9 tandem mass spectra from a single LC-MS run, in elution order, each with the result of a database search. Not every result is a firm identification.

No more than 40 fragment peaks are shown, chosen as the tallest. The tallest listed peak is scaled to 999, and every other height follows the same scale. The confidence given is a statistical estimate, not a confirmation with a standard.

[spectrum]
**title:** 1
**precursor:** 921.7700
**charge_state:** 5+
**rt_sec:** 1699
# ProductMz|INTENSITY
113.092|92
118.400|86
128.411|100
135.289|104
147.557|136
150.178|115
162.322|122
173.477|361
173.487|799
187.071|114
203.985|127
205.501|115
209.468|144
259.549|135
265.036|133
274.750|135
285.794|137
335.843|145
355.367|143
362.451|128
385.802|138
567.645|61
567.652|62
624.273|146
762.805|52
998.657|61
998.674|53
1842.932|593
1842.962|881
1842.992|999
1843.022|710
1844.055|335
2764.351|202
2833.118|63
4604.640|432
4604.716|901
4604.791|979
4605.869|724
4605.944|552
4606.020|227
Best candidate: unassigned

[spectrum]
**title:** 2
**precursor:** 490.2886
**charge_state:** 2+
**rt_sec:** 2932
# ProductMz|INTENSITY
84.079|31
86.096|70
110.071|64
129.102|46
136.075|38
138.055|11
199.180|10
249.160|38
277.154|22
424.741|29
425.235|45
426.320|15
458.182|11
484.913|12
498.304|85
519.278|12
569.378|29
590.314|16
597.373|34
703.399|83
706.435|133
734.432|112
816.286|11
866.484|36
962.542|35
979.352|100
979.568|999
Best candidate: LLRDVHNL
Reliability: 95%
Lower-ranked matches: nothing close
Elemental formula: C43H74N14O12
Matched intensity: 77%
Protein match: Transcription initiation factor TFIID subunit 2 (TAF2, Q6P1X5)
Residues: 759-766
Protein's organism: Homo sapiens
Stretches of unproven order: L2-D4
Fragment annotation:
979.568,p
706.435,a6
734.432,b6
498.304,b4
86.096,imm L/I
110.071,imm H
425.235,y7-17^2
866.484,y7
597.373,b5
424.741,b7^2
569.378,a5
199.180,a2

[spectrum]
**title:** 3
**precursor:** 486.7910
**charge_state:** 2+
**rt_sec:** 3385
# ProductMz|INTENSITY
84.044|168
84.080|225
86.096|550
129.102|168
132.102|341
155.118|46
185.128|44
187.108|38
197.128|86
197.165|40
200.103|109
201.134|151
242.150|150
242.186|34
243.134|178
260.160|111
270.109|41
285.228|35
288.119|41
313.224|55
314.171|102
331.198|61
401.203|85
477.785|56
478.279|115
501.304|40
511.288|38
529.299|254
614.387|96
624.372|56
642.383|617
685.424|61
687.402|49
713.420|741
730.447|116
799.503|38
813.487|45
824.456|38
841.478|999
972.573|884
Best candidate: KIASEIAQL
Reliability: 98%
Lower-ranked matches: nothing close
Elemental formula: C43H77N11O14
Matched intensity: 90%
Protein match: Caskin-2 (CASKIN2, Q8WXE0)
Residues: 541-549
Protein's organism: Homo sapiens
Stretches of unproven order: K1-I2, S4-E5
Fragment annotation:
841.478,b8
972.573,p
713.420,b7
642.383,b6
86.096,imm L/I
132.102,y1
529.299,b5
84.080,imm K-17
243.134,y2-17
84.044,imm E-18
242.150,y2-18
478.279,p-17^2
260.160,y2
200.103,internal AQ
314.171,y3-17
614.387,a6
401.203,internal IASE
685.424,a7
331.198,y3
477.785,p-18^2
624.372,b6-18
313.224,b3
813.487,a8
185.128,internal IA
288.119,internal ASE
270.109,internal ASE-18
501.304,a5
824.456,b8-17
511.288,b5-18
285.228,a3
242.186,b2

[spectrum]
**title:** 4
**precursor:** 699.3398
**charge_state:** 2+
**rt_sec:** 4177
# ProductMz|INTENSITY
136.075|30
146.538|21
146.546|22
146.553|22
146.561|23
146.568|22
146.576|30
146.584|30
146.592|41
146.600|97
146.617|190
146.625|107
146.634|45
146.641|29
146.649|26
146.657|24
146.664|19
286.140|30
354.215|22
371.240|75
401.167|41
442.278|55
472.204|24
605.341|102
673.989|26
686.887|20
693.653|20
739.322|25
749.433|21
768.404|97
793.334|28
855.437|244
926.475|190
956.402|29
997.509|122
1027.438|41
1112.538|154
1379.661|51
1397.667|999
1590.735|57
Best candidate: unassigned

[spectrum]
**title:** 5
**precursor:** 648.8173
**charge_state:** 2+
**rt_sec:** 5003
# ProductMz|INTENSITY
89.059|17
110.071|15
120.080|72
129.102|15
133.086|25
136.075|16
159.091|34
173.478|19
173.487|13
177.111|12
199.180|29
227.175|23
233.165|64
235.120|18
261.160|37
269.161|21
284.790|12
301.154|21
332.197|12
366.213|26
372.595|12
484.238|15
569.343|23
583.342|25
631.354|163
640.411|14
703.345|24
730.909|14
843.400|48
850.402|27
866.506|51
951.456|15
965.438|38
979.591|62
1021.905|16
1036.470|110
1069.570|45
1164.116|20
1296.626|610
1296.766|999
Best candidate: FLADFYSSPHL
Reliability: 98%
Lower-ranked matches: nothing close
Elemental formula: C63H85N13O17
Matched intensity: 38%
Protein match: AT-rich interactive domain-containing protein 5B (ARID5B, Q14865)
Residues: 827-837
Protein's organism: Homo sapiens
Stretches of unproven order: F1-L2, Y6-S8, H10-L11
Fragment annotation:
1296.626,p
1036.470,y9
120.080,imm F
233.165,a2
965.438,y8
261.160,b2
850.402,y7
366.213,y3
703.345,y6
269.161,y2
136.075,imm Y
110.071,imm H
332.197,b3

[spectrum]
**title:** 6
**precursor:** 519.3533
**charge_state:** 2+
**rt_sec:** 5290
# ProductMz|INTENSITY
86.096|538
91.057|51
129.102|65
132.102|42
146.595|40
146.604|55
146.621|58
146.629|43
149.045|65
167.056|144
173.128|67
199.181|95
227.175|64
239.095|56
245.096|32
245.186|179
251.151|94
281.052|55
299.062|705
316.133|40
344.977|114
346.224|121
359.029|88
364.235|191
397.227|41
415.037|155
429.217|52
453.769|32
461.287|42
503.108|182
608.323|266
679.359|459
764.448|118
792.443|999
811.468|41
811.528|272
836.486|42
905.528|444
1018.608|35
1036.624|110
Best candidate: LIPIISGVLL
Reliability: 40%
Lower-ranked matches: LIPSIVLGIL [10%]
Fragment annotation (top candidate):
86.096,imm L/I
811.528,y8
245.186,y2
199.181,a2
227.175,b2
132.102,y1

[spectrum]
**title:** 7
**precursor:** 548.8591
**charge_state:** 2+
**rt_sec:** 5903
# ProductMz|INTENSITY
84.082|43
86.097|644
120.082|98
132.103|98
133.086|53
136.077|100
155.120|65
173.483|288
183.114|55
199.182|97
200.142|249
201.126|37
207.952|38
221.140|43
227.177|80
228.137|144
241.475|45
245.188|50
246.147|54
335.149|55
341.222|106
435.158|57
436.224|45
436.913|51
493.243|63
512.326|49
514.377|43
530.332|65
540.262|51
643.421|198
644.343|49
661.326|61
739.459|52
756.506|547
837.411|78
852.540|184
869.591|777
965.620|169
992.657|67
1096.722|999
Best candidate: NLLIERILL
Reliability: 98%
Lower-ranked matches: nothing close
Elemental formula: C51H93N13O13
Matched intensity: 73%
Protein match: Protein timeless homolog (TIMELESS, Q9UNS1)
Residues: 153-161
Protein's organism: Homo sapiens
Stretches of unproven order: N1-L2
Fragment annotation:
1096.722,p
869.591,y7
86.097,imm L/I
756.506,y6
200.142,a2
643.421,y5
852.540,b7
965.620,b8
228.137,b2
341.222,b3
132.103,y1
227.177,y2-18
739.459,b6
245.188,y2
512.326,internal LIER
514.377,y4

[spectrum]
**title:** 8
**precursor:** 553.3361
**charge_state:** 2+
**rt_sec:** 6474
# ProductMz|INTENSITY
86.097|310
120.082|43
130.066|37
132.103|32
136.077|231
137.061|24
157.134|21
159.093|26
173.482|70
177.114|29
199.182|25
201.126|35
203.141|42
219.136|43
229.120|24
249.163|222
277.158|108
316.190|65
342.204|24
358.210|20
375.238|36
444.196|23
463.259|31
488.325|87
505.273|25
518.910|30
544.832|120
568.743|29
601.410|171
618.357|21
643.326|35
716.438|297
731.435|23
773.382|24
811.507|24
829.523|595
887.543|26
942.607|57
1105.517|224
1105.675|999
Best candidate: YLDILRLLS
Reliability: 80%
Lower-ranked matches: YLDILLRLS [5%]
Fragment annotation (top candidate):
1105.675,p
829.523,y7
86.097,imm L/I
136.077,imm Y
249.163,a2
601.410,y5
544.832,p-17^2
277.158,b2
488.325,y4
942.607,y8
219.136,y2
201.126,y2-18
887.543,b7
505.273,b4
229.120,internal LD
811.507,y7-18
342.204,internal LDI
618.357,b5

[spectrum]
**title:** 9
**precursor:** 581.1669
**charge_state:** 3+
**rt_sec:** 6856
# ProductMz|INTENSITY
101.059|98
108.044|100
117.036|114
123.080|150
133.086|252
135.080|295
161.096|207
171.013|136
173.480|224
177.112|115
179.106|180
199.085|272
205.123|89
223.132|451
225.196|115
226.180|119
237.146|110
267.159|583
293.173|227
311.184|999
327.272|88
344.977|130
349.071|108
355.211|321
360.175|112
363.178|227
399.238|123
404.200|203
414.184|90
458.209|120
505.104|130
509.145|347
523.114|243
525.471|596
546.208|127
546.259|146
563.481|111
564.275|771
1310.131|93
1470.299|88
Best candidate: no confident match

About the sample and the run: The sample material stems from Homo sapiens. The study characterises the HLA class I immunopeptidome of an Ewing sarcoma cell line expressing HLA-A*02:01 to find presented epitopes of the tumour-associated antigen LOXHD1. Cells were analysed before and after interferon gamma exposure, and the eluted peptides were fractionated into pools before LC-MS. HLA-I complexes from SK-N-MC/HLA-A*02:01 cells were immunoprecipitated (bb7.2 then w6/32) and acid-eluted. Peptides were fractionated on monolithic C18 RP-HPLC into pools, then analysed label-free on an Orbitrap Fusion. The sample: run type: fraction series; strain: SK-N-MC expressing HLA-A*02:01; material: cells; health: Ewing sarcoma; treatment: untreated; extract: HLA class I peptides (bb7.2 immunoprecipitation); fraction: 10. The analysis was done without digesting the sample with a protease. Instrument: Orbitrap Fusion.